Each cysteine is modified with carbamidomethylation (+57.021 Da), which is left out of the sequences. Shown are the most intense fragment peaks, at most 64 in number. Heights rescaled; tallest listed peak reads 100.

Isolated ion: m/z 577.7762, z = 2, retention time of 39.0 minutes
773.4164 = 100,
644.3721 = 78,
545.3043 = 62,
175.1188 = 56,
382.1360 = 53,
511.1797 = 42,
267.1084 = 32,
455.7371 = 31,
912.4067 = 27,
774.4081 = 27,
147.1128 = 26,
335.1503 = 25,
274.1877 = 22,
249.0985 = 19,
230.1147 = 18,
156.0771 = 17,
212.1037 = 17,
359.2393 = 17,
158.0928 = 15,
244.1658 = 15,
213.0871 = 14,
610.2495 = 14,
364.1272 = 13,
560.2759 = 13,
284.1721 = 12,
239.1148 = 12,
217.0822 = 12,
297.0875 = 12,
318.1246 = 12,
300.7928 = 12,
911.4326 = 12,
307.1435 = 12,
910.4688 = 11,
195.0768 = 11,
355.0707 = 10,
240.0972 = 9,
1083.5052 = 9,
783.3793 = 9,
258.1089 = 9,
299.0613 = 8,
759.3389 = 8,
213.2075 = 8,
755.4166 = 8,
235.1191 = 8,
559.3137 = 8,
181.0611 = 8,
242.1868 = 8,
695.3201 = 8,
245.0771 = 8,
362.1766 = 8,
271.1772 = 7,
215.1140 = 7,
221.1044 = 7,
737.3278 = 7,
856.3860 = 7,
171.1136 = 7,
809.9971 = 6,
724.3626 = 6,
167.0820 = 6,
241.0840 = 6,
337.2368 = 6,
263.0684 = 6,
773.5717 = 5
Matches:
* N[Deamidated]EHEVGEAIR, firm, 98%
Modified residues: deamidation on N1
Formula: C47H75N15O19
Calculated mass: 1153.5364 Da
Mass error: +1.3 ppm
Matched intensity: 55%
Species: Rattus norvegicus
Order not shown by the fragments: N1-E2, G6-E7, A8-I9
Matched peaks:
  158.0928 y1-NH3
  175.1188 y1
  217.0822 a2
  239.1148 EH-CO internal
  240.0972 GEA-H2O internal
  245.0771 b2
  249.0985 EH-H2O internal
  258.1089 GEA internal
  267.1084 EH internal
  271.1772 y2-NH3
  359.2393 y3
  364.1272 b3-H2O
  382.1360 b3
  455.7371 y8(2+)
  511.1797 b4
  545.3043 y5
  610.2495 b5
  644.3721 y6
  773.4164 y7
  910.4688 y8

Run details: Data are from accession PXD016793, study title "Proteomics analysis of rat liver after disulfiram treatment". Origin (species): Rattus norvegicus. Experimental condition: strain: Sprague-Dawley; material: liver; treatment: none (standard diet alone); dose: 0 mg/kg body weight; medium: standard diet; time: 12 weeks. Cleaved with trypsin. Peptides were fragmented with HCD and the spectra were recorded on Q Exactive.